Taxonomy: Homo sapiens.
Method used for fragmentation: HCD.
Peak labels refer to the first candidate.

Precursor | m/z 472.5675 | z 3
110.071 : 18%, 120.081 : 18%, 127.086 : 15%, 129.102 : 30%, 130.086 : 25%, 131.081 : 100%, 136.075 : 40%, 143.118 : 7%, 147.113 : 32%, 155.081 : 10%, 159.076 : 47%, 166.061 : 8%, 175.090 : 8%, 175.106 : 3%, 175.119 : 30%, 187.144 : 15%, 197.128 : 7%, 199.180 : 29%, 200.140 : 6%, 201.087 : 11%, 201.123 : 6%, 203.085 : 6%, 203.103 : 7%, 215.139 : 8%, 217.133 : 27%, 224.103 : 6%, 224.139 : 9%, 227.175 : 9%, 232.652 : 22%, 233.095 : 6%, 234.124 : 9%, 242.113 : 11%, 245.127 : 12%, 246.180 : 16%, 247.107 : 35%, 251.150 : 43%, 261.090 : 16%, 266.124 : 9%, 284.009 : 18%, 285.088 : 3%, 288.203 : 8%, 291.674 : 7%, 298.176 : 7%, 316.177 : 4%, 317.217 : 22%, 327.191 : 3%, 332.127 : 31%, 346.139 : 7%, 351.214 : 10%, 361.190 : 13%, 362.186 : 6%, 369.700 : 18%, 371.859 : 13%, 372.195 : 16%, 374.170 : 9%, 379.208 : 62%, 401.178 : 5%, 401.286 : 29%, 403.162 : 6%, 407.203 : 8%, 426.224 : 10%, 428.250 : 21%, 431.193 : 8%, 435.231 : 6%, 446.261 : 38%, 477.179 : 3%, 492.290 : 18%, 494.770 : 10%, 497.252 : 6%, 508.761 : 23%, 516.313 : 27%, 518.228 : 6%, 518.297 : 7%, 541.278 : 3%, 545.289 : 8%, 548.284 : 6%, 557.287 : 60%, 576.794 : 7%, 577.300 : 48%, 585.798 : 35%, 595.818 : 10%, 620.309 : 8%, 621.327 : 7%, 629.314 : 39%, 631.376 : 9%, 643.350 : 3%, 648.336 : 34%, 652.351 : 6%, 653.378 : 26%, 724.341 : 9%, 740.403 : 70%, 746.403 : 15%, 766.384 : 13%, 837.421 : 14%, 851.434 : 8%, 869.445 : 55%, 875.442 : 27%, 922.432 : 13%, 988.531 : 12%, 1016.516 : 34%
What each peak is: {"y1": 175.119, "y2": 288.203, "y3": 401.286, "y4": 516.313, "y5": 653.378, "y5 2+": 327.191, "y6": 740.403, "y7": 869.445, "y7 2+": 435.231, "y8": 1016.516, "y8 2+": 508.761, "y9 2+": 557.287, "y10 2+": 585.798, "y11 2+": 629.314, "b2": 159.076, "y7-H2O": 851.434, "y7-H2O 2+": 426.224, "y9-H2O 2+": 548.284, "y10-H2O 2+": 576.794, "y11-H2O 2+": 620.309, "a2": 131.081, "internal SGP-H2O": 224.103, "internal SGP": 242.113, "internal PFE": 374.170, "internal GPFE": 431.193, "immonium H": 110.071, "immonium F": 120.081}
Candidate peptides:
1. SASGPFESHDLLR	99%
PTMs: none
Elemental formula: C61H94N18O21
Theoretical neutral mass: 1414.6841 Da
Organism: Homo sapiens
Residues the ladder does not order: S1-A2